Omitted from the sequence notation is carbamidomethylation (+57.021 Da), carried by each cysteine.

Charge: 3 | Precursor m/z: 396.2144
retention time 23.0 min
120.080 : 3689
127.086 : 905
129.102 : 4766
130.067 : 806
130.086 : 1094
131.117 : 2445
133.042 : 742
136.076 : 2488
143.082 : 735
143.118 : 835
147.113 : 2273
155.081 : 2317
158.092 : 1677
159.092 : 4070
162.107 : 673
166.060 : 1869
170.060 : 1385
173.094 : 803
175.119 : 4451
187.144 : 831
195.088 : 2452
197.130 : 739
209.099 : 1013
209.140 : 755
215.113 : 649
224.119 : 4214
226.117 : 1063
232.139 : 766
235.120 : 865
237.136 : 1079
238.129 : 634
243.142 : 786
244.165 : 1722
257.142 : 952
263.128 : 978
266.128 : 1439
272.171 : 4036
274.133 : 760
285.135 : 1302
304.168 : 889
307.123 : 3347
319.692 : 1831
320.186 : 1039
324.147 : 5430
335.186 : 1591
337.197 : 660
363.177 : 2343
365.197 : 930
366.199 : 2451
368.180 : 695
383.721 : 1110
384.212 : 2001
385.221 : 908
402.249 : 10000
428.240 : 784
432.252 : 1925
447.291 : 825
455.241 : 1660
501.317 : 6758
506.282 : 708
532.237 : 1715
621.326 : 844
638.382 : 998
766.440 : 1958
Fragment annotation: {"y1 +R": 175.119, "y2 +G": 232.139, "y4 +GL": 402.249, "y5 +V": 501.317, "y6 +H": 638.382, "y6++": 319.692, "y8 +GA": 766.440, "y8++": 383.721, "y9++ +P": 432.252, "b2 +WH": 324.147, "y1-NH3": 158.092, "y2-NH3": 215.113, "y4-NH3": 385.221, "b5-H2O++": 266.128, "int(HPGA)": 363.177, "int(GAHV)": 365.197, "Imm-W": 159.092}
Best match: WHPGAHVGLGR, 0.99
Mods: none
Molecular formula: C54H79N19O12
Monoisotopic mass: 1185.6156 Da
Precursor mass error: +4.9 ppm
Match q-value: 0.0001
Neutral mass: 1185.621 Da

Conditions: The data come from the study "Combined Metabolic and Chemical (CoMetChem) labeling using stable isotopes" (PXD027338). Species of origin: Mus musculus. Conditions of this sample: strain: RAW 264.7; material: histones from macrophage cell nuclei; extract: acid extraction, chemical acetylation with 13C4,D6-acetic anhydride, tryptic digest; method: nano-LC-MS/MS, Orbitrap, DDA with inclusion list. The proteins were cleaved with trypsin. Precursors were fragmented using HCD.